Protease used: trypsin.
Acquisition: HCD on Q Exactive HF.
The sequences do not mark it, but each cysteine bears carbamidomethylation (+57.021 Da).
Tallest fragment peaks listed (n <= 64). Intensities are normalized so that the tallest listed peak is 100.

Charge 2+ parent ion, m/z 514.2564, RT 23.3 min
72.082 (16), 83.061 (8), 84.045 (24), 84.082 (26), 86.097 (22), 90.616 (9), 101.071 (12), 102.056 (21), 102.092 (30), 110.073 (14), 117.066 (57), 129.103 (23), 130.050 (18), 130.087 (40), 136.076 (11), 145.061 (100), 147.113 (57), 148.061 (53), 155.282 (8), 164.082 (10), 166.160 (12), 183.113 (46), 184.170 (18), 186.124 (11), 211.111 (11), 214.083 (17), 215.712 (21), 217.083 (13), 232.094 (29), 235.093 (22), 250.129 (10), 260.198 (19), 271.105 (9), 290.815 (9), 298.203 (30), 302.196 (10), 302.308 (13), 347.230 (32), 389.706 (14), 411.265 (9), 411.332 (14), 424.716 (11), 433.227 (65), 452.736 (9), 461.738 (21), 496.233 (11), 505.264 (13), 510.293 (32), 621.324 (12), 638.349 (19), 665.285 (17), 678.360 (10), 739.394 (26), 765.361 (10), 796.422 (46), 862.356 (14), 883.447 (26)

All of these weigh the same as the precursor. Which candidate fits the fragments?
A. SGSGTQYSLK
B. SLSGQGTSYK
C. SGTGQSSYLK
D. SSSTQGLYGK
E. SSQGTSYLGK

A: SGSGTQYSLK. How many b and y ions match? 10 for A, 1 for B, 5 for C, 1 for D and 1 for E.

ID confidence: very high
Annotation:
b2	145.061
y8-H2O++	433.227
y1	147.113
a2	117.066
y7	796.422
y1-NH3	130.087
y3	347.230
y4	510.293
b3	232.094
imm K-NH3	84.082
y6	739.394
y8	883.447
imm Q-NH3	84.045
y1-H2O	129.103
imm L/I	86.097
y9-H2O++	461.738
y5	638.349
y2	260.198
b3-H2O	214.083
y7-H2O++	389.706
imm Q	101.071
y5-NH3	621.324
imm Y	136.076
b4-H2O	271.105